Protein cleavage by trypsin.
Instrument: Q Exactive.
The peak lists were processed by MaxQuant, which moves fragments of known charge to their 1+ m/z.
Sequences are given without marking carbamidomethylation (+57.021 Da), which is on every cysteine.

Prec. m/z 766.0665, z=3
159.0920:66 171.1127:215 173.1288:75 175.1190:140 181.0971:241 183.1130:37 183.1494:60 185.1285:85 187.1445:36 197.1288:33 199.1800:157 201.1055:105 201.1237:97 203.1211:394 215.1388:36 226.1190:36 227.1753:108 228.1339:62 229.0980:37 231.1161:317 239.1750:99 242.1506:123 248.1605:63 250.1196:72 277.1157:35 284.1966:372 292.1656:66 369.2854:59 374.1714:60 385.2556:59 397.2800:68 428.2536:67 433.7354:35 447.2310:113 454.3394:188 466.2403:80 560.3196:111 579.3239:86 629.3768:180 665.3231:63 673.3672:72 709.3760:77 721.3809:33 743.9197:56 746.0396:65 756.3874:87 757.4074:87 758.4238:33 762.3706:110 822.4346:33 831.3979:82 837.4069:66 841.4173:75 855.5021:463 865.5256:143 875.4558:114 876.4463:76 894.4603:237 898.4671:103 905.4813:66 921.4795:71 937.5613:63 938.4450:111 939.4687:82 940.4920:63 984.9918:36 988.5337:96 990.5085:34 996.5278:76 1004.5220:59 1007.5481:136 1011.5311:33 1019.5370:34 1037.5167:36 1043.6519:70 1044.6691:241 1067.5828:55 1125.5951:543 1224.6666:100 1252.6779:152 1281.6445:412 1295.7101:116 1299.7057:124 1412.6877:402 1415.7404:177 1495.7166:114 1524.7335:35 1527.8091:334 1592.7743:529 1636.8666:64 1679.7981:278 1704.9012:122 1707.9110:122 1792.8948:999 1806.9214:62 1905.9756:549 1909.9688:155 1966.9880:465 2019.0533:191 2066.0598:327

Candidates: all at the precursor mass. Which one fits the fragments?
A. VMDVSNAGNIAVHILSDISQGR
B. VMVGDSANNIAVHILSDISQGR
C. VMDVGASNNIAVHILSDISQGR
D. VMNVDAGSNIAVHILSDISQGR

Choice B (VMVGDSANNIAVHILSDISQGR). Looking at matched b and y ions, we get 11 for A, 15 for B, 12 for C and 11 for D.

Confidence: 0.90
Labelled peaks:
y1: 175.12
a2: 203.12
b2: 231.12
int. IAV: 284.20
y4: 447.23
y5: 560.32
y7: 762.37
y8: 875.46
y9: 988.53
y10: 1125.60
y11: 1224.67
y12: 1295.71
y15: 1636.87
y16: 1707.91
y18: 1909.97
y19: 1966.99
y20: 2066.06